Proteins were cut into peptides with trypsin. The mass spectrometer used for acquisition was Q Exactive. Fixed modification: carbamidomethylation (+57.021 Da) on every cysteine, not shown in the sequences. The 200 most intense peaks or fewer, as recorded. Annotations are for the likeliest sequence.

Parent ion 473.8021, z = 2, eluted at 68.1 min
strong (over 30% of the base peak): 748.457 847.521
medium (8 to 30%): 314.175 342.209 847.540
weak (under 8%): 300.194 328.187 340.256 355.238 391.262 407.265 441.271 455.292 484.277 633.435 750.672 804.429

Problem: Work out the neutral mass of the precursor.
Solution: 945.590 Da. Working: subtract the proton mass 1.00728 from the m/z, then multiply by 2.

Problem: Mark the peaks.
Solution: 407.265: y3 | 633.435: y5 | 748.457: y6 | 847.521: y7 | 314.175: b3 | 328.187: int. VDL | 441.271: int. VDLL

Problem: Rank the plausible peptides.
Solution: VVDLLIFK [firm]